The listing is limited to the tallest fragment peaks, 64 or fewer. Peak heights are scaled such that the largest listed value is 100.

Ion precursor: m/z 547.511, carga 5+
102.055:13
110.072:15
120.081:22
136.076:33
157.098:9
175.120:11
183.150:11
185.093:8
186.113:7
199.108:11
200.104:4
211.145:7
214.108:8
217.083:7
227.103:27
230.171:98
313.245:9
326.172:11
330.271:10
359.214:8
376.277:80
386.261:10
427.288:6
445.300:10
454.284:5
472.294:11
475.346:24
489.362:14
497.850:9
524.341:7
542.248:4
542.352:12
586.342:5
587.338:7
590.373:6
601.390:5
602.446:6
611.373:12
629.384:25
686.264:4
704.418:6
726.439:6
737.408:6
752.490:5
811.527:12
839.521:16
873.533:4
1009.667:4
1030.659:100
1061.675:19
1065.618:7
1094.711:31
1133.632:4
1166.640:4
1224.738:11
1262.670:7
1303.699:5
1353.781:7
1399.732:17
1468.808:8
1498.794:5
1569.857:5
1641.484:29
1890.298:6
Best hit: SPSK[TMT6plex]PLPEVTDEYK[TMT6plex]NDVK[TMT6plex]
Match confidence: 0.95
Formula: C114[13C]12H204N25[15N]3O38
Monoisotopic mass: 2732.5205 Da
Explained intensity: 50%
Source protein: Lupus La protein (SSB, P05455)
Organism: Homo sapiens
Measured neutral mass: 2732.519 Da
Ions assigned:
102.055:13 [imm(E)]
110.072:15 [unassigned]
120.081:22 [unassigned]
136.076:33 [imm(Y)]
157.098:9 [a2]
175.120:11 [unassigned]
183.150:11 [unassigned]
185.093:8 [b2]
186.113:7 [unassigned]
199.108:11 [unassigned]
200.104:4 [unassigned]
211.145:7 [unassigned]
214.108:8 [unassigned]
217.083:7 [unassigned]
227.103:27 [unassigned]
230.171:98 [cleaved tag]
313.245:9 [unassigned]
326.172:11 [PEV internal]
330.271:10 [unassigned]
359.214:8 [unassigned]
376.277:80 [y1]
386.261:10 [unassigned]
427.288:6 [unassigned]
445.300:10 [unassigned]
454.284:5 [unassigned]
472.294:11 [unassigned]
475.346:24 [y2]
489.362:14 [unassigned]
497.850:9 [unassigned]
524.341:7 [PSK[TMT6plex]-H2O internal]
542.248:4 [PEVTD internal]
542.352:12 [PSK[TMT6plex] internal]
586.342:5 [unassigned]
587.338:7 [K[TMT6plex]ND internal]
590.373:6 [y3]
601.390:5 [a4]
602.446:6 [unassigned]
611.373:12 [b4-H2O]
629.384:25 [b4]
686.264:4 [unassigned]
704.418:6 [y4]
726.439:6 [b5]
737.408:6 [unassigned]
752.490:5 [PSK[TMT6plex]PL internal]
811.527:12 [a6]
839.521:16 [b6]
873.533:4 [unassigned]
1009.667:4 [unassigned]
1030.659:100 [unassigned]
1061.675:19 [y5]
1065.618:7 [b8]
1094.711:31 [unassigned]
1133.632:4 [unassigned]
1166.640:4 [unassigned]
1224.738:11 [y6]
1262.670:7 [unassigned]
1303.699:5 [unassigned]
1353.781:7 [y7]
1399.732:17 [unassigned]
1468.808:8 [y8]
1498.794:5 [unassigned]
1569.857:5 [y9]
1641.484:29 [unassigned]
1890.298:6 [unassigned]

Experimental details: The sample material stems from Homo sapiens. Recorded for this sample: strain: iPSC line with NKX2-1 GFP and SFTPC tdTomato reporters; material: iPSC-derived alveolar epithelial type 2 cells; genotype: doxycycline-inducible KRAS G12D in AAVS1; extract: whole proteome; tmt mix: doxycycline vs vehicle. Digested with trypsin. The instrument used was Q Exactive HF-X. Note that fragments of known charge are reported as if singly charged.